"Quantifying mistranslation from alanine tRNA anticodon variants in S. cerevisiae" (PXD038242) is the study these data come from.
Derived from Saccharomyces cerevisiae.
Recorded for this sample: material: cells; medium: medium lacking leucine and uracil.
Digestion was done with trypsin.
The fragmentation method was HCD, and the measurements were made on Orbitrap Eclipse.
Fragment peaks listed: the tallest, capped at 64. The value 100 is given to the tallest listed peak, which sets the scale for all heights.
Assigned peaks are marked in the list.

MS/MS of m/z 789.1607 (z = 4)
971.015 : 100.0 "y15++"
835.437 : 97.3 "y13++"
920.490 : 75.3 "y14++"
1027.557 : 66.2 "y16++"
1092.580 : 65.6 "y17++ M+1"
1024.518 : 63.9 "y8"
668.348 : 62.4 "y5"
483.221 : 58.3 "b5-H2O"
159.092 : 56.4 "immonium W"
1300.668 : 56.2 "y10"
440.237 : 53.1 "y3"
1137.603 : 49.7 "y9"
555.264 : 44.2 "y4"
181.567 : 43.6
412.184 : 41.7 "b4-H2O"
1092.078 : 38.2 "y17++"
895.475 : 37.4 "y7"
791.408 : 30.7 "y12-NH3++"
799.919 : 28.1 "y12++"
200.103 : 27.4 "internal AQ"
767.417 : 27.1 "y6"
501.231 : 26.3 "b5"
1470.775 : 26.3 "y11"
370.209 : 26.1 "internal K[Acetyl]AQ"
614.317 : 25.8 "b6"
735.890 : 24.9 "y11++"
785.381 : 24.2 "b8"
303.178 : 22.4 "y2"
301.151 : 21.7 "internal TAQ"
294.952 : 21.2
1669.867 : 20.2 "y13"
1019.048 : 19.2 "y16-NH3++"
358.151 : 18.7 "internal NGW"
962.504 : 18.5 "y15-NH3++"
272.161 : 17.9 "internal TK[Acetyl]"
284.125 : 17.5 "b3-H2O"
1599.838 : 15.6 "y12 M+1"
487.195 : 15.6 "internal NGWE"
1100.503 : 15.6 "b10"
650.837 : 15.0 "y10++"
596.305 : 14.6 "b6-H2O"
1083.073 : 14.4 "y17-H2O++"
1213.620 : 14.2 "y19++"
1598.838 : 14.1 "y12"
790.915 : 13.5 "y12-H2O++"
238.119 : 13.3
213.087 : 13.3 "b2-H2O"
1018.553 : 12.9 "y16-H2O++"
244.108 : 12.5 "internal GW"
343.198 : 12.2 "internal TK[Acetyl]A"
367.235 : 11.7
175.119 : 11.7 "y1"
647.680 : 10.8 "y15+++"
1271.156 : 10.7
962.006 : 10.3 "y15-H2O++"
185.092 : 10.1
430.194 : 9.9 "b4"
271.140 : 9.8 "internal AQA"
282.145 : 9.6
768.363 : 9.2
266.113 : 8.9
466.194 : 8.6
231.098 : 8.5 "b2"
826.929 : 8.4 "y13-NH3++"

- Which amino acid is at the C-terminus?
  Arginine, i.e. R.

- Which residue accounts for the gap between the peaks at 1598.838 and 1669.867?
  They sit 71.029 apart, and that matches alanine (A) (residue mass 71.037).

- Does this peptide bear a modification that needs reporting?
  Yes, the peptide has acetylation on K13 and acetylation on K16.

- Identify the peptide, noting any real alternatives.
  ETAQAINGWELTK[Acetyl]AQK[Acetyl]YLEQVLDHQR 90%

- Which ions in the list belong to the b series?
  b2, b4, b5, b6, b8 and b10.